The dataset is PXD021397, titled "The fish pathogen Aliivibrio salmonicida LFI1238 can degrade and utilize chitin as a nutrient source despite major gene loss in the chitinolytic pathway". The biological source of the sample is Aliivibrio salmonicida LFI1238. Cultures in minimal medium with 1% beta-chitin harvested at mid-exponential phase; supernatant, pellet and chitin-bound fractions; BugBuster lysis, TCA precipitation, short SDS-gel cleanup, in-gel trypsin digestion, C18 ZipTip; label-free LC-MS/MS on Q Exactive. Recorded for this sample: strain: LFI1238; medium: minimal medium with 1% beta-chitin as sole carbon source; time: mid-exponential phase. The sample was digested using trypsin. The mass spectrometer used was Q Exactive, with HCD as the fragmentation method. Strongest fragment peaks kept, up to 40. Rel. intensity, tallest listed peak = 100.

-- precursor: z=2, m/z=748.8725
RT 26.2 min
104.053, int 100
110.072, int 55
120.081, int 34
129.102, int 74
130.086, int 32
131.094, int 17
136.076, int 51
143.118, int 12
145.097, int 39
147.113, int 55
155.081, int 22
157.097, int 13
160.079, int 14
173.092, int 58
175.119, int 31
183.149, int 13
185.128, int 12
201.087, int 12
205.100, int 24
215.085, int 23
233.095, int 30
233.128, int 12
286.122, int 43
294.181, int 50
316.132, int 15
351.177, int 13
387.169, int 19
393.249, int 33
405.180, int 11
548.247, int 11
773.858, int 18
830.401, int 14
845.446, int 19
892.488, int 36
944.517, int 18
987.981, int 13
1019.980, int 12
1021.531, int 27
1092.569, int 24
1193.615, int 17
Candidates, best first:
  ATMTAEGNNTIVFK (prob. 0.99)
PTMs: none; Theoretical neutral mass: 1495.7341 Da; Share of listed intensity explained: 68%; Bond coverage: 8 of 13; Species: Aliivibrio salmonicida
Marked peaks: 104.053 is Imm-M | 120.081 is Imm-F | 129.102 is y1-18 | 130.086 is y1-17 | 145.097 is a2 | 147.113 is y1 | 155.081 is b2-18 | 173.092 is b2 | 201.087 is AE internal | 205.100 is TM-28 internal | 215.085 is TM-18 internal | 233.095 is TM internal | 286.122 is b3-18 | 294.181 is y2 | 387.169 is b4-18 | 393.249 is y3 | 405.180 is b4 | 892.488 is y8 | 1021.531 is y9 | 1092.569 is y10 | 1193.615 is y11